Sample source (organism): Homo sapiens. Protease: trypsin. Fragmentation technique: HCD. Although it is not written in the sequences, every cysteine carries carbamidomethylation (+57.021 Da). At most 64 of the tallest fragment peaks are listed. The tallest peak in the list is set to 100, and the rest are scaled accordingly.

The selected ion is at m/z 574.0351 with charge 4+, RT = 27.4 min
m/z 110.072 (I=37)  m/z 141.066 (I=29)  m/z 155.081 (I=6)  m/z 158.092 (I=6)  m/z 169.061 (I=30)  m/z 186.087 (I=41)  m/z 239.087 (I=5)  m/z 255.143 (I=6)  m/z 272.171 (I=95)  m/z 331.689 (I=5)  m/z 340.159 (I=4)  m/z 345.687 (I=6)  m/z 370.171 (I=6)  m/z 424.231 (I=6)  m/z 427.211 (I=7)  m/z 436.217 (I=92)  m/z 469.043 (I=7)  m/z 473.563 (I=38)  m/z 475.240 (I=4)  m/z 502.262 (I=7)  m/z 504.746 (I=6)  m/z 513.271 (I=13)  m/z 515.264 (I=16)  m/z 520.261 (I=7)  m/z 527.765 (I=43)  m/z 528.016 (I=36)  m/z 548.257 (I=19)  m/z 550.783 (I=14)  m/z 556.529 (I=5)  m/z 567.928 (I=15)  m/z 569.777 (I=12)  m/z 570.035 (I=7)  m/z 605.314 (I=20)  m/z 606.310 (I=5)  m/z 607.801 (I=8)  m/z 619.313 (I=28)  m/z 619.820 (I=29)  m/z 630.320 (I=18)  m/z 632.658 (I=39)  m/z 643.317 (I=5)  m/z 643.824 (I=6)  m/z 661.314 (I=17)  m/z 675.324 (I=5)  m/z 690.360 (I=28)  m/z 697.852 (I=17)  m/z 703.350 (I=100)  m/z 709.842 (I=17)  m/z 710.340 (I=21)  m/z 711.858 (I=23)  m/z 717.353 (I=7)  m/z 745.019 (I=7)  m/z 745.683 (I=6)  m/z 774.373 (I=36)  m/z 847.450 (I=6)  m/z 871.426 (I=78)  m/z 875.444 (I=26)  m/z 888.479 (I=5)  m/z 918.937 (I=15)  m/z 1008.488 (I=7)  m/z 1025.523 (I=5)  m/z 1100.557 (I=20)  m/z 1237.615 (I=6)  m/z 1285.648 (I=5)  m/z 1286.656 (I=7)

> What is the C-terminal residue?
R = arginine.

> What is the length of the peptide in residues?
Residue count: 23.

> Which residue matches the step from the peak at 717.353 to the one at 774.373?
Between the peaks lies a gap of 57.020, matching glycine (G), for which the residue mass is 57.021.

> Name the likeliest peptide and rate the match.
ANPDLRAHPGNAAHPGSGATEPR
P(correct): 95%
Close rivals: none

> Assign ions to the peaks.
y2 = 272.17, y4 = 502.26, y6 = 630.32, y7 = 717.35, y8 = 774.37, y9 = 871.43, y9 2+ = 436.22, y10 = 1008.49, y10 2+ = 504.75, y14 2+ = 661.31, y15 2+ = 709.84, y15 3+ = 473.56, y19 3+ = 632.66, y21 3+ = 703.35, y21 4+ = 527.77, b2 = 186.09, b8 = 875.44, b10 2+ = 515.26, b12 2+ = 607.80, b13 = 1285.65, b13 2+ = 643.32, b14 2+ = 711.86, y9-H2O 2+ = 427.21, b2-NH3 = 169.06, a2 = 158.09, a3 = 255.14, a8 = 847.45, p-NH3 4+ = 569.78, int. PG = 155.08, int. PGNA = 340.16, int. PGSGA = 370.17, int. PGNAAH = 548.26, immonium H = 110.07, y21 4+ isotope = 528.02, b13 2+ isotope = 643.82, y15 2+ isotope = 710.34, b13 isotope = 1286.66